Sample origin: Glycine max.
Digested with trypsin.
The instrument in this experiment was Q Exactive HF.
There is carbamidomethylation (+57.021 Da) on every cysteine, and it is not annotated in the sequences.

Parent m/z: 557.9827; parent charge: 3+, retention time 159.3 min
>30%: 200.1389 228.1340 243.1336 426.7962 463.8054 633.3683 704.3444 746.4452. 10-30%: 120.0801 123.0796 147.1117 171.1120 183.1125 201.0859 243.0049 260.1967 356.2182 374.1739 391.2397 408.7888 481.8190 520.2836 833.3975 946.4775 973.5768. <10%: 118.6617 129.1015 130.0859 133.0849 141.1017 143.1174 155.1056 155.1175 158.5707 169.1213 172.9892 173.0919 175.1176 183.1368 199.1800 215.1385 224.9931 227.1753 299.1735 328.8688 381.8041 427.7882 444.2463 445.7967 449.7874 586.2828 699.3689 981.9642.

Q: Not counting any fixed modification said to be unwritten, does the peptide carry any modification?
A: No.

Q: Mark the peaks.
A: y1-H2O+ 129.1015, y1-NH3+ 130.0859, y1+ 147.1117, a2+ 200.1389, b2+ 228.1340, y2+ 260.1967, b3+ 299.1735, internal-LLE 356.2182, internal-LEM 374.1739, y3+ 391.2397, y4+ 520.2836, b6+ 586.2828, y5+ 633.3683, b7+ 699.3689, y6+ 746.4452, y8+ 973.5768

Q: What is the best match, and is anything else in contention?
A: NIAETGLNLLLEMLK (0.99)

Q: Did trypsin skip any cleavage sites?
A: It has none.

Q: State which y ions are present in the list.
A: y1, y2, y3, y4, y5, y6 and y8.